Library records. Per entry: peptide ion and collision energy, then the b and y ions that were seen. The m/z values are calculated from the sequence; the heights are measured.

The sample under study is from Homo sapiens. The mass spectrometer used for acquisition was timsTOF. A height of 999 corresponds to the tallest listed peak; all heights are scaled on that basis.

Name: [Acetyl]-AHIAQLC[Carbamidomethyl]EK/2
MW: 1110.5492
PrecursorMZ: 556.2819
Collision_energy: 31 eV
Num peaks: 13
251.114 406 b2
276.155 183 y2
364.198 493 b3
435.235 493 b4
436.186 349 y3
549.270 999 y4
563.294 140 b5
676.378 209 b6
677.329 257 y5
748.366 445 y6
836.408 284 b7
861.450 584 y7
965.451 214 b8

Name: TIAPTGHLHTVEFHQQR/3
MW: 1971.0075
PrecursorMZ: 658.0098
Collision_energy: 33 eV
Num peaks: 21
215.139 188 b2
303.178 207 y2
358.185 257 y5++
431.236 201 y3
568.295 205 y4
591.294 237 y9++
647.836 252 y10++
678.357 76 b7
715.363 244 y5
716.366 80 y11++
744.876 211 y12++
795.400 434 y13++
835.426 108 b15++
843.927 999 y14++
844.406 369 y6
879.445 507 y15++
899.455 164 b16++
935.987 127 y16++
943.474 121 y7
1044.522 196 y8
1181.581 166 y9

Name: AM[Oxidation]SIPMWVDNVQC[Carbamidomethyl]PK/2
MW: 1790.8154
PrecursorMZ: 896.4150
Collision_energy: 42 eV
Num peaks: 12
219.080 868 b2
306.112 999 b3
419.196 293 b4
516.249 737 b5
532.255 969 y4
631.323 515 y5
745.366 717 y6
860.393 394 y7
959.461 686 y8
1145.541 676 y9
1373.634 596 y11
1573.750 525 y13